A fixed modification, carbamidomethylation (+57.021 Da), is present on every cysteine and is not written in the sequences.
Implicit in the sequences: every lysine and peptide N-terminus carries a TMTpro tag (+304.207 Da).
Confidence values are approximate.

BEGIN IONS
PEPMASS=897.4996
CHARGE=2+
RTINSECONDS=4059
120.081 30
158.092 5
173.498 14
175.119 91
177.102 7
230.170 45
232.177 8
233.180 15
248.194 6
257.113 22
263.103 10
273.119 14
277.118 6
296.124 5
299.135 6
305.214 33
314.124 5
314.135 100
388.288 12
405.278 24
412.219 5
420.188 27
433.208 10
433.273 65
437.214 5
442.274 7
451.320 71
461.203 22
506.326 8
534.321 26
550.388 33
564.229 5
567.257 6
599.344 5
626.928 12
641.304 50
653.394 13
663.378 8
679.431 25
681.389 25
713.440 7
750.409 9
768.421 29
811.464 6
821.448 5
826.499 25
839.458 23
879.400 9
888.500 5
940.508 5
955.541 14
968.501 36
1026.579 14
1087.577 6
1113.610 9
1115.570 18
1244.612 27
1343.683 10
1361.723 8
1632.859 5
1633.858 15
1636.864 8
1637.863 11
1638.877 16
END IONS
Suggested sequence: QTFSAEFEVK
Posterior probability: 99%
Elemental formula: C70[13C]14H130N14[15N]4O24 | Monoisotopic mass: 1792.9856 Da | Precursor error: -0.6 ppm | Intensity explained: 51% | Backbone bonds with an ion: 9 of 9 | Protein's organism: Rattus norvegicus | Neutral mass: 1792.985 Da | Order not shown by the fragments: none
What each peak is: 451.32 y1 | 550.39 y2 | 679.43 y3 | 826.50 y4 | 955.54 y5 | 1026.58 y6 | 1113.61 y7 | 1361.72 y9 | 433.27 b1 | 534.32 b2 | 681.39 b3 | 768.42 b4 | 839.46 b5 | 968.50 b6 | 1115.57 b7 | 1244.61 b8 | 1343.68 b9 | 663.38 b3-18 | 750.41 b4-18 | 821.45 b5-18 | 405.28 a1 | 506.33 a2 | 653.39 a3 | 811.46 a5 | 940.51 a6 | 1087.58 a7 | 888.50 precursor-18^2+ | 277.12 internal EF | 120.08 imm F | 305.21 cleaved tag

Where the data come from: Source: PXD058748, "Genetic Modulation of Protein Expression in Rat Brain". Derived from Rattus norvegicus. Peptides were generated by digestion with trypsin. These are HCD spectra acquired on Orbitrap Fusion.